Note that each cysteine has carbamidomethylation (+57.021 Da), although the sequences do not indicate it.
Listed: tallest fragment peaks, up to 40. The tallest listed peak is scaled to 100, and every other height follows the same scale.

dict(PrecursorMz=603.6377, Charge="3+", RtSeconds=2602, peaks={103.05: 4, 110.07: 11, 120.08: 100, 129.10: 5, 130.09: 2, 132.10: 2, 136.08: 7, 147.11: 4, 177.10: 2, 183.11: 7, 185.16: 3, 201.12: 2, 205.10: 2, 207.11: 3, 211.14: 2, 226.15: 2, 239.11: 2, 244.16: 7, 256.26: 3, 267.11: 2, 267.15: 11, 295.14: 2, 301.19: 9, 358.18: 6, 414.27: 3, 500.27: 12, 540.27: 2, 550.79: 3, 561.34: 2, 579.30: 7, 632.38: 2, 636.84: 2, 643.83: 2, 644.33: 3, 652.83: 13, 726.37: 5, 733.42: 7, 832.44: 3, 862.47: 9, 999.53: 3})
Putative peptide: (pyro)-QVFFFGTHETAFLGPK
Match confidence: 99%
Alternative assignments: n/a
Elemental formula: C89H121N19O22; Precursor mass error: -1.2 ppm; Matched intensity: 88%; Protein match: Hepatoma-derived growth factor (HDGF, P51858); Residues: 46-61; Organism: Homo sapiens; Precursor neutral mass: 1807.891 Da
Fragment assignments: H immonium 110.07 | F immonium 120.08 | y1-H2O 129.10 | y1-NH3 130.09 | y1 147.11 | int FG-CO 177.10 | a2 183.11 | int FG 205.10 | y2-H2O 226.15 | int TH 239.11 | y2 244.16 | int HE 267.11 | int FF-CO 267.15 | int FF 295.14 | y3 301.19 | b3 358.18 | y4 414.27 | y9²⁺ 500.27 | y10²⁺ 550.79 | y5 561.34 | y11²⁺ 579.30 | y6 632.38 | y12-H2O²⁺ 643.83 | y12-NH3²⁺ 644.33 | y12²⁺ 652.83 | y13²⁺ 726.37 | y7 733.42 | y8 862.47 | y9 999.53

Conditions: The sample is from Homo sapiens. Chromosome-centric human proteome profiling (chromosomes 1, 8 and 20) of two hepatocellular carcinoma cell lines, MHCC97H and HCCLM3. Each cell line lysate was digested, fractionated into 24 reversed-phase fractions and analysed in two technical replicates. Sample details: run type: fraction series; strain: MHCC97H; material: cells; health: hepatocellular carcinoma; method: Q Exactive, data-dependent LC-MS/MS. Fragmentation was carried out by HCD.